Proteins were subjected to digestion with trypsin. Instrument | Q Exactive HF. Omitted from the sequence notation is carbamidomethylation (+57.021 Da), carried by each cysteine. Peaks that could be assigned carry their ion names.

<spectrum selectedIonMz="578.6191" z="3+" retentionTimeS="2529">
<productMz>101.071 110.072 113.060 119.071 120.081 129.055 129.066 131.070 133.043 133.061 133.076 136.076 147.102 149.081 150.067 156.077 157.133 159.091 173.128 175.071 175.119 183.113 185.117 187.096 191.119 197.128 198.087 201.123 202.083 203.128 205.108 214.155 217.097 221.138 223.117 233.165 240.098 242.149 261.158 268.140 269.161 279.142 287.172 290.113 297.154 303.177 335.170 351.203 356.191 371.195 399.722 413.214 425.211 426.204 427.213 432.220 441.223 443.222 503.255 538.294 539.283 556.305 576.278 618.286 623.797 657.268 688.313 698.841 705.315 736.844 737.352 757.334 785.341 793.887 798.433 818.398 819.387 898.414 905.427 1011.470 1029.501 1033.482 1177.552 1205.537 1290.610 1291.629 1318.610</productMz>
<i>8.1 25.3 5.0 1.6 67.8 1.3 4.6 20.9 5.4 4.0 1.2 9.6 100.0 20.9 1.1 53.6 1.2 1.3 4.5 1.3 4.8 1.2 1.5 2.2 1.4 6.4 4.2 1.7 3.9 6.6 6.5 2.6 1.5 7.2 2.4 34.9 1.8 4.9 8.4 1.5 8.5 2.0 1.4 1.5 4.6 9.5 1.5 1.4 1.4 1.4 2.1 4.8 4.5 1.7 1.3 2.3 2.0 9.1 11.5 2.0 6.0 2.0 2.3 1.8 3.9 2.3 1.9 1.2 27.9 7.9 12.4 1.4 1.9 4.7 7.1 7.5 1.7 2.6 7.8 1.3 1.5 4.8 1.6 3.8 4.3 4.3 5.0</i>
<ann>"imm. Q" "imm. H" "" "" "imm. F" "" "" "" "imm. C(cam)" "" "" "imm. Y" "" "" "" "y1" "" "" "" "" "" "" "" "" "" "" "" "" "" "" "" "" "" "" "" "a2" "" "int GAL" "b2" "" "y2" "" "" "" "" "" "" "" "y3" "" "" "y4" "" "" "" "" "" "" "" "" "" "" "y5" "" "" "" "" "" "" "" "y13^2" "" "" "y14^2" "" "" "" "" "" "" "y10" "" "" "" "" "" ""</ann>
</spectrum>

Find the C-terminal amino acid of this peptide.
H, histidine.

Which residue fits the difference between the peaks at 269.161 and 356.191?
The two peaks differ by 87.030; this matches serine (S), residue mass 87.032.

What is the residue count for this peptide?
Residue count: 15.

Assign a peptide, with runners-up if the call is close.
FLCQRPDGALYGSLH
Match probability: 0.99

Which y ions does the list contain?
y1, y2, y3, y4, y5, y10, y13 and y14.

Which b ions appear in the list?
b2.

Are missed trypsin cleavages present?
None were missed.

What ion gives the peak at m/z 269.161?
It is y2 at m/z 269.161: the last 2 residues (LH), charge 1+.